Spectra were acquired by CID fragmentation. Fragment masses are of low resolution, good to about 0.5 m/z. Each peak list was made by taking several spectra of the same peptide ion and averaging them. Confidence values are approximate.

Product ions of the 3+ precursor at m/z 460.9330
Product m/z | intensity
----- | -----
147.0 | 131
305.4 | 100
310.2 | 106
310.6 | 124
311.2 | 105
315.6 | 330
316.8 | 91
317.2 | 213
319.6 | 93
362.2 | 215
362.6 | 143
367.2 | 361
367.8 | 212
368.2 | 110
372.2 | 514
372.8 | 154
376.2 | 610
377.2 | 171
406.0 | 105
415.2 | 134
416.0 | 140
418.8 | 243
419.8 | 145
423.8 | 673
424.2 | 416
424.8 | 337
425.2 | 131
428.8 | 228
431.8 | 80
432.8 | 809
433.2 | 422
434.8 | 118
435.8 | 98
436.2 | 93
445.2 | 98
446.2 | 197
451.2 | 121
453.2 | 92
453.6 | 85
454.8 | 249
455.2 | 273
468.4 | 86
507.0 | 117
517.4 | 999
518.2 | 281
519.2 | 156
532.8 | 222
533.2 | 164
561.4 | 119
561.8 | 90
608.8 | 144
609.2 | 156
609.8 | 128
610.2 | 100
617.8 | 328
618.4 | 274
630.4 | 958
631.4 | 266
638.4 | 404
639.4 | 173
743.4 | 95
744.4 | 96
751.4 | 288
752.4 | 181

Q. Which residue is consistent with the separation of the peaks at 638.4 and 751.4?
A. It works out to 113.0, which fits leucine or isoleucine (L/I) (residue mass 113.1).

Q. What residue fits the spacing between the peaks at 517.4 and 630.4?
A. The residue mass of leucine or isoleucine (L/I) is 113.1, which matches the gap of 113.0.

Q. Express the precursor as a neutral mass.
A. 1379.777 Da, where the mass equals 3 times (m/z − 1.00728).

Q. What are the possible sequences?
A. THNATLILAEGLK - 0.99

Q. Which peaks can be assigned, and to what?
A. y3 (317.2); y4 (446.2); y5 (517.4); y6 (630.4); y6(2+) (315.6); y7 (743.4); y7(2+) (372.2); y8(2+) (428.8); b4 (424.2); b6 (638.4); b6(2+) (319.6); b7 (751.4); b7(2+) (376.2); b8(2+) (432.8); b9(2+) (468.4); b10(2+) (532.8); b11(2+) (561.4); b12(2+) (617.8); b7-H2O(2+) (367.2); b8-H2O(2+) (423.8); precursor-H2O(3+) (455.2); y6 13C (631.4); b6 13C (639.4); b7 13C (752.4)